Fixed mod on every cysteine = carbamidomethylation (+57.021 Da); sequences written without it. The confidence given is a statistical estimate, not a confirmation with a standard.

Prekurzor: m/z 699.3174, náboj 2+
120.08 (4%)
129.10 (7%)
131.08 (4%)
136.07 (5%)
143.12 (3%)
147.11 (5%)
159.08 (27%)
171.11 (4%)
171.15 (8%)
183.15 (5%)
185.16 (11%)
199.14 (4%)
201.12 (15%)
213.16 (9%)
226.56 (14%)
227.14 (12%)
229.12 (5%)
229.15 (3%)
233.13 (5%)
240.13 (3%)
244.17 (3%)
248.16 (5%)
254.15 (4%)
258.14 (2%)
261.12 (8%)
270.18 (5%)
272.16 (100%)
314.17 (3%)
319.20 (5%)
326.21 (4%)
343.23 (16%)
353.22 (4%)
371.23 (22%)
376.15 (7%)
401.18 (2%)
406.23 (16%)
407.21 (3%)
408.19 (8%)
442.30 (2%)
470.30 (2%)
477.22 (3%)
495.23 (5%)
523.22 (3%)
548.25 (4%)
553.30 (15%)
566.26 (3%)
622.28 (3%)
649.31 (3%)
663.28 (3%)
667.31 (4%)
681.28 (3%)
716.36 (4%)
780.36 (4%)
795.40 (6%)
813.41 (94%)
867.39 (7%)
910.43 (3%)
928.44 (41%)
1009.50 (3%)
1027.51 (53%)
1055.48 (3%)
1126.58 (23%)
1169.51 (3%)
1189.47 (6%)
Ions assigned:
imm. F 120.08
y1-H2O 129.10
y1 147.11
a2 201.12
b2 229.12
y6 780.36
y7 867.39
y9 1055.48
y10 1169.51
Assignment: DLNGMSEDEFLK
Certainty: strong
Alternative assignments: -
Mods: none
Elemental formula: C59H92N14O23S
Error: +1.6 ppm
Intensity explained: 8%
Bond coverage: 5 of 11
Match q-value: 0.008
Source protein: DUF1015 domain-containing protein (Ferpe_0324, H9UAC2)
Protein's organism: Fervidobacterium pennivorans
Likely interfering peptide: TGLVVDPYFSATK/2 at m/z 699.37, with b2 159.08, y2 248.16, b3 272.16, y3 319.20, b4 371.23, y4 406.23, b5 470.30, y5 553.30, y6 716.36, y7 813.41, y8 928.44, y9 1027.51, y10 1126.58

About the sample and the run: Species of origin: Fervidobacterium pennivorans DSM 9078. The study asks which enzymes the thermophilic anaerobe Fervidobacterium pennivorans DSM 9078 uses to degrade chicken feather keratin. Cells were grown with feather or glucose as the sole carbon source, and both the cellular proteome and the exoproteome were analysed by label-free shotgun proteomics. The sample: strain: DSM 9078; genome: CP003260. Protease used: trypsin. The instrument in this experiment was Orbitrap Exploris 480.